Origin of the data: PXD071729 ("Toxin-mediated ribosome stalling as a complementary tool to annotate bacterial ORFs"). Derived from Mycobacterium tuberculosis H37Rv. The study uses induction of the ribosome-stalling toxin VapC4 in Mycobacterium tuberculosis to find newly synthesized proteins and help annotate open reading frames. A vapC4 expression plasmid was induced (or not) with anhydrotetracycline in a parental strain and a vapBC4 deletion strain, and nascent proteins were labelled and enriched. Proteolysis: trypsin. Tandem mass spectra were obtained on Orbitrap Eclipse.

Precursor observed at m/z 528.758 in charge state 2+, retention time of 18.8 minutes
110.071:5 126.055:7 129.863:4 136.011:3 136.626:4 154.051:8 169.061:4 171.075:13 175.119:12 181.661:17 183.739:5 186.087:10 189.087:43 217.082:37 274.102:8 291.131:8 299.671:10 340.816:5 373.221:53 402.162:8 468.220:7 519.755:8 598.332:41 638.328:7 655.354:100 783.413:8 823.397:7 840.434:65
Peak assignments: 175.119 -> y1 +R, 373.221 -> y3 +PT, 598.332 -> y5 +PQ, 299.671 -> y5^2, 655.354 -> y6 +G, 783.413 -> y7 +Q, 840.434 -> y8 +G, 217.082 -> b2 +SE, 274.102 -> b3 +G, 402.162 -> b4 +Q, 638.328 -> y6-NH3, 189.087 -> a2, 519.755 -> precursor-H2O^2, 186.087 -> int(GQ)
Peptide call: SEGQGPQPTR [very high]
Mods: none | Matched intensity: 81% | Protein: Possible exported protein (Rv0633c, P96923) | Residues: 266-275 | Species: Mycobacterium tuberculosis | Residues the ladder does not order: S1-E2, P6-Q7, P8-T9